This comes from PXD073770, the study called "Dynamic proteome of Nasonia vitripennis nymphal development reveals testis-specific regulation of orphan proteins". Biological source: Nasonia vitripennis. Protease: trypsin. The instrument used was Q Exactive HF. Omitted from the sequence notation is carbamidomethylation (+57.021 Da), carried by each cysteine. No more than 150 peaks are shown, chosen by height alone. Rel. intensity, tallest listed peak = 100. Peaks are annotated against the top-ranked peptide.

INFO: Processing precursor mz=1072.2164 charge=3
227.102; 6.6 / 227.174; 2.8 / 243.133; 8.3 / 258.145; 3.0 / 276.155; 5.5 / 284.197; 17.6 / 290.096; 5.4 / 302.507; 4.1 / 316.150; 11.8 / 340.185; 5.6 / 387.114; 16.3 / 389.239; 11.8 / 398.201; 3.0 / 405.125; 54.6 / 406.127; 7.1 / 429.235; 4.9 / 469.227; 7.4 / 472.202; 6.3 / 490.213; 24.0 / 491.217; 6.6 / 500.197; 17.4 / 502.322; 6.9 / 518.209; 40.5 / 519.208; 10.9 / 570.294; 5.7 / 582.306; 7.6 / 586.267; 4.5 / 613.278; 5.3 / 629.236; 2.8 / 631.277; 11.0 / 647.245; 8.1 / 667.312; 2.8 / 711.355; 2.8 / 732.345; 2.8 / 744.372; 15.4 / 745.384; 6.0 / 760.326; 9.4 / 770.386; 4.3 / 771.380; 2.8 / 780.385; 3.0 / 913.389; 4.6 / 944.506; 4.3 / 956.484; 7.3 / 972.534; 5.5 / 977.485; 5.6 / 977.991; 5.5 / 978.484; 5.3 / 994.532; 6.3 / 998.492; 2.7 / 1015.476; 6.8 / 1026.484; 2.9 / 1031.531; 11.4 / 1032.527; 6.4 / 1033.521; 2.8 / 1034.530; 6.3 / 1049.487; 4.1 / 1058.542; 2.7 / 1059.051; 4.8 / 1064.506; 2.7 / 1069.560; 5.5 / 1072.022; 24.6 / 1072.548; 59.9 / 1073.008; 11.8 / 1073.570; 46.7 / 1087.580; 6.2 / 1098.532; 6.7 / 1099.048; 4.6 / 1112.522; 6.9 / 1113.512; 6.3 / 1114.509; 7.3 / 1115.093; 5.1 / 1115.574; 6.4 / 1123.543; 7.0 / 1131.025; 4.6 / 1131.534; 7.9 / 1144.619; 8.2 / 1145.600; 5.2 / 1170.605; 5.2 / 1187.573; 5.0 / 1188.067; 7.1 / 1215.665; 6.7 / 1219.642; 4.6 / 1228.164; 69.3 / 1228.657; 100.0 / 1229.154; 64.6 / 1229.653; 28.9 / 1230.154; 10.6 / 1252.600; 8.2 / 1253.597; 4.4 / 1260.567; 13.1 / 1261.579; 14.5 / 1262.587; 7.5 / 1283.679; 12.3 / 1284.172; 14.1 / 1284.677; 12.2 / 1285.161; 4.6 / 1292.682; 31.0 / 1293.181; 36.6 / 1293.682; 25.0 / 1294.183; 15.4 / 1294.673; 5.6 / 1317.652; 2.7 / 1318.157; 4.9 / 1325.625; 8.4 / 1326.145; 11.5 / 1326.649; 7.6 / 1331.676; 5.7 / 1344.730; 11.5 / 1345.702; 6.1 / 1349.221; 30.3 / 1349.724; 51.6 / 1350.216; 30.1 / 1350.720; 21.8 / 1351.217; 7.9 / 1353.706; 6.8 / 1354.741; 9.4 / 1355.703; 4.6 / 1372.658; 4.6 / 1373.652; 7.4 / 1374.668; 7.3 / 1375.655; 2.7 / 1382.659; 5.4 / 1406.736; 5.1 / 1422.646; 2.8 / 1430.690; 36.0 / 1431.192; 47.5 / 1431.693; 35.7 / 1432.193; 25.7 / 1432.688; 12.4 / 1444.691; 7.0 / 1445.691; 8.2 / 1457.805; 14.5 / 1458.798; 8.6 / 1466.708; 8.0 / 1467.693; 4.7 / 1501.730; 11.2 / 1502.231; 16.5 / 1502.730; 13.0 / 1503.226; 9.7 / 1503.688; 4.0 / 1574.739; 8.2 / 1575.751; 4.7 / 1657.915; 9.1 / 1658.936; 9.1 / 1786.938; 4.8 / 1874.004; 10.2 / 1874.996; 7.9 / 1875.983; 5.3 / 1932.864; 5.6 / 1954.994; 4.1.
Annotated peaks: [(276.155, "y2 +EK"), (389.239, "y3 +I"), (502.322, "y4 +I"), (1087.580, "y9"), (1215.665, "y10 +K"), (1344.730, "y11 +E"), (1457.805, "y12 +I"), (1657.915, "y14 +SI"), (1786.938, "y15 +E"), (1874.004, "y16 +S"), (1115.093, "y19 2+ +LEL"), (1228.164, "y21 2+ +PE"), (1292.682, "y22 2+ +E"), (1349.221, "y23 2+ +I"), (290.096, "b3 +SDS"), (405.125, "b4 +D"), (518.209, "b5 +I"), (760.326, "b7 +IE"), (258.145, "y2-H2O"), (1069.560, "y9-H2O"), (1170.605, "y20-H2O 2+"), (1219.642, "y21-NH3 2+"), (1283.679, "y22-H2O 2+"), (387.114, "b4-H2O"), (500.197, "b5-H2O"), (613.278, "b6-H2O"), (1113.512, "b20-NH3 2+"), (490.213, "a5"), (227.102, "EP internal"), (227.174, "II internal"), (243.133, "IE internal"), (316.150, "SDI internal"), (340.185, "IEP internal"), (429.235, "SDII internal"), (469.227, "IEPE internal"), (406.127, "b4 iso1"), (491.217, "a5 iso1"), (519.208, "b5 iso1"), (1228.657, "y21 2+ iso1"), (1229.154, "y21 2+ iso2"), (1229.653, "y21 2+ iso3"), (1284.172, "y22-H2O 2+ iso1"), (1284.677, "y22-H2O 2+ iso2"), (1293.181, "y22 2+ iso1"), (1293.682, "y22 2+ iso2"), (1294.183, "y22 2+ iso3"), (1349.724, "y23 2+ iso1"), (1350.216, "y23 2+ iso2"), (1350.720, "y23 2+ iso3"), (1458.798, "y12 iso1"), (1874.996, "y16 iso1")]
Peptide matches: {"SDSDIIEPELELSESIIEKDDILEIIEK": "99%"}
Formula: C140H232N30O55
Monoisotopic mass: 3213.6279 Da
Error: -0.2 ppm
Protein: RRM domain-containing protein (A0A7M7Q1L4)
Protein's organism: Nasonia vitripennis
Order taken from the database: S1-S3, P8-E9, L10-L12, S15-I16, D20-E24, E27-K28